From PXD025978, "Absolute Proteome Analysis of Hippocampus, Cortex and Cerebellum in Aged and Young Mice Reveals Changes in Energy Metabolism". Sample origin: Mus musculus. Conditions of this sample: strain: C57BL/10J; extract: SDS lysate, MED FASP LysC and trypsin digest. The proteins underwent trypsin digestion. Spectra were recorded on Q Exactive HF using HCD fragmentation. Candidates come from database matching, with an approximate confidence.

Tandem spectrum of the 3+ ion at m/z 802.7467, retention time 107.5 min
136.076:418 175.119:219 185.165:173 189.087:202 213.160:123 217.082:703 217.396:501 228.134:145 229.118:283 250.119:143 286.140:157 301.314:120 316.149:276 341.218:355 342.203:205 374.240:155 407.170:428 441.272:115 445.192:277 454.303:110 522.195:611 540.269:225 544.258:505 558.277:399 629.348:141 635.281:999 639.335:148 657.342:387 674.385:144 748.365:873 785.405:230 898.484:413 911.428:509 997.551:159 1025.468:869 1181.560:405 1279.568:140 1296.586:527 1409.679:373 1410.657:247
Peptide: SEVELVQLVIDGVNYLIDCER
Match probability: 0.99
Next best: none close
PTMs: none
Chemical formula: C105H172N26O36S
Calculated monoisotopic mass: 2405.2148 Da
Intensity explained: 86%
From protein: Creatine kinase U-type, mitochondrial (Ckmt1, P30275)
Position in protein: 379-399
Neutral mass: 2405.218 Da
Order not fixed by the main ion series: S1-E2, G12-V13, C19-E20
Assignments: imm Y 136.076; y1+ 175.119; internal LV-CO 185.165; a2+ 189.087; internal LV 213.160; b2+ 217.082; internal VQ 228.134; internal EV 229.118; internal IDG 286.140; b3+ 316.149; internal LVQ 341.218; internal VEL 342.203; y3+ 407.170; internal VELV 441.272; b4+ 445.192; internal LVQL 454.303; y4+ 522.195; b5-H2O+ 540.269; b5+ 558.277; a6+ 629.348; y5+ 635.281; b6-H2O+ 639.335; b6+ 657.342; y6+ 748.365; b7+ 785.405; b8+ 898.484; y7+ 911.428; b9+ 997.551; y8+ 1025.468; y10+ 1181.560; y11-NH3+ 1279.568; y11+ 1296.586; y12+ 1409.679